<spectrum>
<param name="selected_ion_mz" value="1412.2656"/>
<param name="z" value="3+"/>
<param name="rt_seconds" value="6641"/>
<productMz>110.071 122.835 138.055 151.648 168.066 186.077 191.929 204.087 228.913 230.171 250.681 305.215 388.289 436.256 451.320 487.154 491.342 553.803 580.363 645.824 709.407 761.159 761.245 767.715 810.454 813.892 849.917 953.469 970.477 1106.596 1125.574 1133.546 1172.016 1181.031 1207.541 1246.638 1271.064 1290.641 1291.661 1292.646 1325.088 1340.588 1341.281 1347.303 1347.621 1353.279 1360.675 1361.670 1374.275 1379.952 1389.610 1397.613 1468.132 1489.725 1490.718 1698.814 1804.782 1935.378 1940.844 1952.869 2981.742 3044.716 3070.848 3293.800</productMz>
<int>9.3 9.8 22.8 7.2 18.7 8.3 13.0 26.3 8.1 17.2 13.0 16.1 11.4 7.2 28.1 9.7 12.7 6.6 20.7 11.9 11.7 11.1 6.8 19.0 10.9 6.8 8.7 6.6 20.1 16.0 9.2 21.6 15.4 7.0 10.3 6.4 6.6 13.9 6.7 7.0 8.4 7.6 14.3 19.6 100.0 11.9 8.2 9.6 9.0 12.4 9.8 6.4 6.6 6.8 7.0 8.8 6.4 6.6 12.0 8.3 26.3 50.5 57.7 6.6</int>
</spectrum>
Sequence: (+304.21)-MQSIARDS(+79.97)DEGS(+79.97)EEEFFDAHENLYC(+57.02)TEEK(+304.21)
Certainty: 90%
Mods: a TMTpro tag on the N-terminus, phosphorylation on S8, phosphorylation on S12, carbamidomethylation on C25 and a TMTpro tag on K29
Elemental formula: C160[13C]14H264N40[15N]4O70P2S2
Precursor mass error: +0.7 ppm
Share of listed intensity explained: 26%
Backbone bonds with an ion: 12 of 28
From protein: Membrane-associated phosphatidylinositol transfer protein 2 (Pitpnm2, Q6ZPQ6)
Position in protein: 327-355
Species: Mus musculus
Precursor neutral mass: 4233.775 Da
Fragment ions:
| m/z | ion |
|---|---|
| 451.32 | y1 +K(+304.21) |
| 580.36 | y2 +E |
| 709.41 | y3 +E |
| 810.45 | y4 +T |
| 970.48 | y5 +C(+57.02) |
| 1133.55 | y6 +Y |
| 1246.64 | y7 +L |
| 1360.68 | y8 +N |
| 1489.73 | y9 +E |
| 813.89 | y10^2 +H |
| 436.26 | b1 +(+304.21)-M |
| 1106.60 | b7 |
| 553.80 | b7^2 |
| 1290.64 | b9-98 |
| 645.82 | b9-98^2 |
| 110.07 | Imm-H |
| 305.22 | intact tag |
| 1361.67 | y8 isotope |
| 1490.72 | y9 isotope |

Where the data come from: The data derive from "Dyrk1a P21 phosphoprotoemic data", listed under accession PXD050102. The biological material was derived from Mus musculus. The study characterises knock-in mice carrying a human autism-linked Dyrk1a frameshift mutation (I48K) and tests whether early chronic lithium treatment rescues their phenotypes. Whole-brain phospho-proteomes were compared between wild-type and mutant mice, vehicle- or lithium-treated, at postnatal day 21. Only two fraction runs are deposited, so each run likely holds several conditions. Conditions of this sample: material: whole brain; time: postnatal day 21; extract: phosphopeptide immunoaffinity enrichment. Protease for the digest: trypsin. The instrument was Orbitrap Fusion, and the fragmentation method was HCD.